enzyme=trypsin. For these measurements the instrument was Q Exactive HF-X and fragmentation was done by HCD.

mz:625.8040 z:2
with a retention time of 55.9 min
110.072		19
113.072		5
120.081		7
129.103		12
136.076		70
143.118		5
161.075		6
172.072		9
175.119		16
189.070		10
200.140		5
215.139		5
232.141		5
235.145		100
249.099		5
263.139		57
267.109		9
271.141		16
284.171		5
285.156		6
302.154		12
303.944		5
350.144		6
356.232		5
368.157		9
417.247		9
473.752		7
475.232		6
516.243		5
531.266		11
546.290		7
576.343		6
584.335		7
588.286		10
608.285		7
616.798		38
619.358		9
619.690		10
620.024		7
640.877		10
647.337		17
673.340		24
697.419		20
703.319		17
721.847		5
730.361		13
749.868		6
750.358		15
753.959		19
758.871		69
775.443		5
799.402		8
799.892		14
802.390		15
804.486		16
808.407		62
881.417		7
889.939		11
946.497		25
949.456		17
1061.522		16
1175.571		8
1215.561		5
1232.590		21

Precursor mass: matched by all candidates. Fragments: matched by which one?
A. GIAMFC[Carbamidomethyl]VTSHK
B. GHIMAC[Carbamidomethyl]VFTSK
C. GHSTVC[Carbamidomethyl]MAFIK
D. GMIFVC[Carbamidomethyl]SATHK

Selected: D, GMIFVC[Carbamidomethyl]SATHK. b and y ions matched in the spectrum: 1 for A, 0 for B, 0 for C and 7 for D.

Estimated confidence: 99%
Peaks accounted for: 110.072 immonium H; 120.081 immonium F; 129.103 y1-H2O; 161.075 a2; 189.070 b2; 263.139 y5-H2O^2+; 284.171 y2; 302.154 b3; 475.232 y8^2+; 588.286 y10-H2O^2+; 616.798 parent-H2O^2+; 703.319 y6; 802.390 y7; 949.456 y8; 1175.571 y10-H2O